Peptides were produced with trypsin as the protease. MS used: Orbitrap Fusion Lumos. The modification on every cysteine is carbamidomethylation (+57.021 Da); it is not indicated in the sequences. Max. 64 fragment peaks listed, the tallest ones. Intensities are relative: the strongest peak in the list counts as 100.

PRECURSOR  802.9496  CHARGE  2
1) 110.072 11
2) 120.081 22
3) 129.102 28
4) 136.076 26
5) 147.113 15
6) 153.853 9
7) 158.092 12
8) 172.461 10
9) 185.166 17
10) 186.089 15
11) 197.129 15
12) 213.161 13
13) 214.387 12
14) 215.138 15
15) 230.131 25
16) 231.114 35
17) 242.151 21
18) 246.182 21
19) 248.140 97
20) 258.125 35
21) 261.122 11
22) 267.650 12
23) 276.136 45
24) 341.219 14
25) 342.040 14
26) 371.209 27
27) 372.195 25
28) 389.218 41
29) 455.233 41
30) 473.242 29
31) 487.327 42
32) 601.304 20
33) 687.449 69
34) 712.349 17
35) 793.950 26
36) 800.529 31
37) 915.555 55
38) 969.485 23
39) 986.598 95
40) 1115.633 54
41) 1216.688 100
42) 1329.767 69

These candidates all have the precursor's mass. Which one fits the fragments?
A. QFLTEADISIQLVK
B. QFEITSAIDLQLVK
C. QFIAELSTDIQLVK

A fits best.

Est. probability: 99%
Peak assignments:
y1+ 147.113
y2+ 246.182
y4+ 487.327
y6+ 687.449
y7+ 800.529
y8+ 915.555
y9+ 986.598
y10+ 1115.633
y11+ 1216.688
y12+ 1329.767
b2+ 276.136
b3+ 389.218
y1-H2O+ 129.102
b2-H2O+ 258.125
b3-H2O+ 371.209
b3-NH3+ 372.195
b4-NH3+ 473.242
b5-H2O+ 601.304
a2+ 248.140
prec-H2O++ 793.950
int LV-CO 185.166
int LT-H2O 197.129
int LV 213.161
int LT 215.138
int IQ 242.151
int QLV 341.219
imm. F 120.081